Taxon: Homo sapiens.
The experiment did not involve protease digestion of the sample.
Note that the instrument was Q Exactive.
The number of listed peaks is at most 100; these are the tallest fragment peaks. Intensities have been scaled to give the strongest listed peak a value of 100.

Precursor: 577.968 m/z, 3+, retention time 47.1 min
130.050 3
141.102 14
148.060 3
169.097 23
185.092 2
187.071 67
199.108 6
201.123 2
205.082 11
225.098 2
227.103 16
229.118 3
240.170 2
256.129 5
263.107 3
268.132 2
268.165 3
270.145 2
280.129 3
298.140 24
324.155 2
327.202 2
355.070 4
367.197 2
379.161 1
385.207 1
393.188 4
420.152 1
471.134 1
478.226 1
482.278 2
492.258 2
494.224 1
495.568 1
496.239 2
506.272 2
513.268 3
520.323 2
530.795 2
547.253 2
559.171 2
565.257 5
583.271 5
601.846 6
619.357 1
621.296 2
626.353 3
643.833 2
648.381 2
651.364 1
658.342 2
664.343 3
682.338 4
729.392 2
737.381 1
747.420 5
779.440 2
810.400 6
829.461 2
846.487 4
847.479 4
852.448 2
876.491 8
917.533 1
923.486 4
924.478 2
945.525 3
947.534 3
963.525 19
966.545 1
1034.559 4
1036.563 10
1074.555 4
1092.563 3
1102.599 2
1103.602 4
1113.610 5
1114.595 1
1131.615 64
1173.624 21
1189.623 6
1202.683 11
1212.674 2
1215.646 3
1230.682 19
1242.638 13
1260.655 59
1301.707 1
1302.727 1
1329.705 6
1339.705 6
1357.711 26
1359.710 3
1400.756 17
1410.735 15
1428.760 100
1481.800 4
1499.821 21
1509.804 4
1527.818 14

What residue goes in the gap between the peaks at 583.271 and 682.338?
They sit 99.067 apart, and that matches valine (V) (residue mass 99.068).

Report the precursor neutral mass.
(m/z − 1.00728) × 3 = 1730.882 Da.

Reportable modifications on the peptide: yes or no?
Negative.

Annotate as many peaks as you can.
1428.760: b14 | 187.071: y2-H2O | 1131.615: y11-H2O | 1260.655: b12 | 1357.711: b13 | 298.140: b3 | 169.097: b2 | 1173.624: b11 | 1499.821: a15 | 1400.756: a14 | 227.103: int PE | 1410.735: b14-H2O | 1527.818: b15 | 141.102: a2 | 1242.638: b12-H2O | 205.082: y2 | 1036.563: b10 | 199.108: int PE-CO | 810.400: b8 | 1339.705: b13-H2O | 583.271: b6 | 256.129: int SPA | 565.257: b6-H2O | 923.486: b9 | 682.338: b7 | 1509.804: b15-H2O | 393.188: int HSPA | 229.118: int VE | 513.268: int PSTVQ | 626.353: int PSTVQI | 280.129: b3-H2O | 268.165: int PAV | 225.098: int HS | 324.155: int PEP | 270.145: a3 | 185.092: int PS | 201.123: int TV | 385.207: int PSTV

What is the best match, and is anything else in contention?
APEPSTVQILHSPAVEG (confidence 98%)

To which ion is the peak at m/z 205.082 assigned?
The ion y2 accounts for m/z 205.082: the last 2 residues (EG), charge 1+.